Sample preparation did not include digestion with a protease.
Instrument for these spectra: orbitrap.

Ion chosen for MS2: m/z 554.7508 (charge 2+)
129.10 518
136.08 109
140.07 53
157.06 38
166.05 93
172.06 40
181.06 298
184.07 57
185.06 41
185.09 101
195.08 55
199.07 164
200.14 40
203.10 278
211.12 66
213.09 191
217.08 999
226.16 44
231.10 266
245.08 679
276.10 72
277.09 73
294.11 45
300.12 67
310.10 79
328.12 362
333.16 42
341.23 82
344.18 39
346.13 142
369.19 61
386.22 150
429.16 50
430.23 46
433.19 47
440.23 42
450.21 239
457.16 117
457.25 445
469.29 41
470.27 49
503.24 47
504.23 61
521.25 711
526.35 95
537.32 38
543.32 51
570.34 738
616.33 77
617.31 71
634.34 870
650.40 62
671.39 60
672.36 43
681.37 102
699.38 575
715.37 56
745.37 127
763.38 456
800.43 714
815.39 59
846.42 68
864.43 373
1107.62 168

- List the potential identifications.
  {"DETELARQM[Oxidation]": "almost certain, 99%"}

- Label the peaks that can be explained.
  a(2)+ 217.08, y(5)+ 634.34, y(5)-CH4SO+ 570.34, y(7)-CH4SO+ 800.43, y(4)+ 521.25, b(2)+ 245.08, y(6)-CH4SO+ 699.38, y(6)+ 763.38, y(4)-CH4SO+ 457.25, y(7)+ 864.43, b(3)-H2O+ 328.12, internal ET-CO 203.10, internal ET 231.10, y(3)+ 450.21, internal ET-H2O 213.09, y(3)-CH4SO+ 386.22, b(3)+ 346.13, y(6)-H2O+ 745.37, b(4)-H2O+ 457.16, y(1)+ 166.05, internal LAR 341.23, y(2)-NH3+ 277.09, y(2)-H2O+ 276.10, y(5)-NH3+ 617.31, y(7)-H2O+ 846.42, y(4)-NH3+ 504.23, b(7)+ 815.39, internal ELAR 470.27, y(3)-NH3+ 433.19, y(4)-H2O+ 503.24, y(2)+ 294.11, internal LARQ 469.29, internal TEL 344.18

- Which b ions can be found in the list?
  b2, b3 and b7.